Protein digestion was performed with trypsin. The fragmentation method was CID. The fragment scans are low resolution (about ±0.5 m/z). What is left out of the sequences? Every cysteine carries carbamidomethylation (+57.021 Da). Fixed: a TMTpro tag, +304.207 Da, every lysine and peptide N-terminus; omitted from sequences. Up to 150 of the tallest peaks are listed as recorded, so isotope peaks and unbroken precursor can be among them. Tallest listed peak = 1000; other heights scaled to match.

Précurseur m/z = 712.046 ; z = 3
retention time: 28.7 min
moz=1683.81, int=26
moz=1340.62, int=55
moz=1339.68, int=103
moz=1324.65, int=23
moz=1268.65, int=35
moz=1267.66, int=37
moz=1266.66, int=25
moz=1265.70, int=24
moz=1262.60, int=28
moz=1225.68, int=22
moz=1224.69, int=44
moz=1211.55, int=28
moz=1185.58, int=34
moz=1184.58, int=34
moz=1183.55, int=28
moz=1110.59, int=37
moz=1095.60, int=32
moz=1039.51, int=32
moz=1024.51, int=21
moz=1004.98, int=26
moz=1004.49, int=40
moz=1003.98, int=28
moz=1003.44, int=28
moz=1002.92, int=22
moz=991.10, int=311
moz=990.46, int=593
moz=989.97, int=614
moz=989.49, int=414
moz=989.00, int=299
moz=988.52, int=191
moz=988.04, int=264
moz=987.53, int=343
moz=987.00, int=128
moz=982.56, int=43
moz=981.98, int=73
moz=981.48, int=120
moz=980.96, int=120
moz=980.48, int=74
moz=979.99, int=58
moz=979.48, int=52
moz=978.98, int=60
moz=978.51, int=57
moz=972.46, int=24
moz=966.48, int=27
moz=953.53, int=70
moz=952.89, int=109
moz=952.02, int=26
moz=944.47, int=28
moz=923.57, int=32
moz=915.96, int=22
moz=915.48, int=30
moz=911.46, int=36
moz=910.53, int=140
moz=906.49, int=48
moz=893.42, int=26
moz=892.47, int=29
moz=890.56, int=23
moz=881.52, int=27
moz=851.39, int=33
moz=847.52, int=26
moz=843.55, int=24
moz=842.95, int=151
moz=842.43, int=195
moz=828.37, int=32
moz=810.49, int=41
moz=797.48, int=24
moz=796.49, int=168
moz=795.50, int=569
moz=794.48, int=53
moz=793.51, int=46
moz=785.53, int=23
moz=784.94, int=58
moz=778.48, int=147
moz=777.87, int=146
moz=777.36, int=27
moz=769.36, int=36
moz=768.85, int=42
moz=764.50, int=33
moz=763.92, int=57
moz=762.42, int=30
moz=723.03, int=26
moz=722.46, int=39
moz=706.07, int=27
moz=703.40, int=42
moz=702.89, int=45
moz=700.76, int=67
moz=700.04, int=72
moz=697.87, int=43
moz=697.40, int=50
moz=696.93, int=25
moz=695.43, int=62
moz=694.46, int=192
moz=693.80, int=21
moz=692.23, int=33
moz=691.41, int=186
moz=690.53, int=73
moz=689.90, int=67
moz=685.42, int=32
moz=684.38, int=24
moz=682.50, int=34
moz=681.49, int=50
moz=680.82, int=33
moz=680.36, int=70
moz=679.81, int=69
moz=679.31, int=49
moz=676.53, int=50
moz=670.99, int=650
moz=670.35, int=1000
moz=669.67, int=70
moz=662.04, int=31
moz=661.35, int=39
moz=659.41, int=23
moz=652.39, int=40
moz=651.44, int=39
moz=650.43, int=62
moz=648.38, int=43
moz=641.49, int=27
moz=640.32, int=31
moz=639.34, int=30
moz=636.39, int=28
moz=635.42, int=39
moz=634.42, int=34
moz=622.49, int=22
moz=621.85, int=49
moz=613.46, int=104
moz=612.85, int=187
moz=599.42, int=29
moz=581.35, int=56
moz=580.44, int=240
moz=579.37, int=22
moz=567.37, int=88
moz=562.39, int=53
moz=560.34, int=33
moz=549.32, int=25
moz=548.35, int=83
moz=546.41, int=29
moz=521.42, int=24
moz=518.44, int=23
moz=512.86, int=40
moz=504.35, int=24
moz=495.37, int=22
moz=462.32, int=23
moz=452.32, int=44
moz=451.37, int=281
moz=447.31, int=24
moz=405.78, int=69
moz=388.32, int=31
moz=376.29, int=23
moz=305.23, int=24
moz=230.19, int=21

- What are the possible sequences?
  1) GRYEITAEDSQEK (confidence 99%)

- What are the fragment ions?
  670.35 (b9^2+); 795.50 (y4); 451.37 (y1); 580.44 (y2); 842.43 (b12^2+); 612.85 (b8^2+); 691.41 (y3-NH3); 796.49 (y4 13C); 777.87 (b11^2+); 910.53 (y5); 1339.68 (b9); 548.35 (b7^2+); 581.35 (y2 13C); 1340.62 (b9 13C); 1224.69 (b8); 452.32 (y1 13C); 810.49 (b4); 1110.59 (y7); 911.46 (y5 13C); 692.23 (y3-NH3 13C); 1039.51 (y6); 1095.60 (b7); 923.57 (b5); 1683.81 (b12); 1324.65 (y9); 518.44 (b2); 1225.68 (b8 13C)

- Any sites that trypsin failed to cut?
  1, after R2.

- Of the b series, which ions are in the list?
  b2, b4, b5, b7, b8, b9, b11 and b12.

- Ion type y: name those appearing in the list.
  y1, y2, y4, y5, y6, y7 and y9.

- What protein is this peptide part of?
  Phosphorylated adapter RNA export protein (PHAX, Q9H814), residues 217 to 229.